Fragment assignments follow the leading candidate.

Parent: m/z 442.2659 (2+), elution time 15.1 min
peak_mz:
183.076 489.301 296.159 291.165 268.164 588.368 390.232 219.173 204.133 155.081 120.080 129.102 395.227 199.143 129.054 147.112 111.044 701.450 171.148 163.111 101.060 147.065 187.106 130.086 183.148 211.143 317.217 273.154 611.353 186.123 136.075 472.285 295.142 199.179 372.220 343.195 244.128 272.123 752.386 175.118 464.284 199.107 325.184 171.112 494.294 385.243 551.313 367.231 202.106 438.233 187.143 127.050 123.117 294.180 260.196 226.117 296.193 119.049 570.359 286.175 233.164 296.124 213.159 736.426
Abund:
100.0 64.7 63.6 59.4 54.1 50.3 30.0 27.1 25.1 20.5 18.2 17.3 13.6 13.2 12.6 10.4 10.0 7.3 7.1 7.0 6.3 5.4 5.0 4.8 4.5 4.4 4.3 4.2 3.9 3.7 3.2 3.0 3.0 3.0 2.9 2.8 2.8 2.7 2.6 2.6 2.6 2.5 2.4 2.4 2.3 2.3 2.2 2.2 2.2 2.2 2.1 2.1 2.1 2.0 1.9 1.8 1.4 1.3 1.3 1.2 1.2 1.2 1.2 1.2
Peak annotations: y1-H2O (129.10) | y1-NH3 (130.09) | y1 (147.11) | a2 (155.08) | int. VV-CO (171.15) | b2 (183.08) | int. PL-CO (183.15) | y2-H2O (186.12) | y2-NH3 (187.11) | int. VV (199.14) | y2 (204.13) | int. PL (211.14) | int. LV (213.16) | int. VSG-H2O (226.12) | int. VSG (244.13) | a3 (268.16) | y3-H2O (273.15) | y6-NH3++ (286.18) | y3 (291.17) | b3 (296.16) | int. VVSG (343.20) | a4 (367.23) | y4-H2O (372.22) | int. VVVS (385.24) | y4 (390.23) | b4 (395.23) | y5 (489.30) | b5 (494.29) | y6-H2O (570.36) | y6 (588.37) | y7 (701.45)
Candidate: [+27.9949]-GPLVVVSGK - good
Modified residues: formylation on the N-terminus
Theoretical neutral mass: 882.5175 Da
Share of listed intensity explained: 80%
Protein: Large ribosomal subunit protein uL4 (rpl4, Q54Z69)

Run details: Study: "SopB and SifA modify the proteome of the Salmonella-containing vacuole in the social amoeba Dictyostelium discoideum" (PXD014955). The study's record names Dictyostelium discoideum and Salmonella enterica subsp. enterica serovar Typhimurium str. 14028S. The study asks how the Salmonella Typhimurium effectors SopB and SifA remodel the Salmonella-containing vacuole in the amoeba Dictyostelium discoideum. Fractions enriched in the vacuoles were isolated from amoebae infected with wild-type, sopB or sifA bacteria and analysed by gel-fractionated shotgun proteomics. Sample details: fraction: gel slice 6. The proteins were cleaved with trypsin. Fragment spectra were generated by HCD and measured on Q Exactive.